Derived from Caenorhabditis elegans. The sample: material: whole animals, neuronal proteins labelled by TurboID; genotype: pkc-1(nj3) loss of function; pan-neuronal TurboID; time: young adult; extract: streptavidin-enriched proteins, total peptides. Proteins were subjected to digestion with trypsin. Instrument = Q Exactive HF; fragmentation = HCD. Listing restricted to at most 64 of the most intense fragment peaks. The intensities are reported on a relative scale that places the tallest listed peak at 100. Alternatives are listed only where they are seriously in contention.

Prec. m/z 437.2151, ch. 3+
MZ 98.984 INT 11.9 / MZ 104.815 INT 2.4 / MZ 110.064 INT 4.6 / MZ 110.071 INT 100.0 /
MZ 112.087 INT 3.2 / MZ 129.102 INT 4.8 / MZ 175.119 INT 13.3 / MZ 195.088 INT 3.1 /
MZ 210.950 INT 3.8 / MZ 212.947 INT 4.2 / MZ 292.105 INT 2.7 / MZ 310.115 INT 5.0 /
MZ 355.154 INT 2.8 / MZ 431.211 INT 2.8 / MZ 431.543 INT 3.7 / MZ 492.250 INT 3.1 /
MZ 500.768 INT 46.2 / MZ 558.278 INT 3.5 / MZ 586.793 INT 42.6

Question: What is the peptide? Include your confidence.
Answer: {"HGDNREQALNR": "98%"}

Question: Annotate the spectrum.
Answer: immonium H 110.071, immonium R-NH3 112.087, y1 175.119, b2 195.088, b3-H2O 292.105, b3 310.115, b6^2+ 355.154, prec-H2O^3+ 431.211, prec-NH3^3+ 431.543, y8-NH3^2+ 492.250, y8^2+ 500.768, y9^2+ 558.278, y10^2+ 586.793

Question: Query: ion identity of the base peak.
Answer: m/z 110.071 is assigned as immonium H, that is, the immonium ion of histidine.

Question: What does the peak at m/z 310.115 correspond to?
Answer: m/z 310.115 = b3; the first 3 residues (HGD), charge 1+.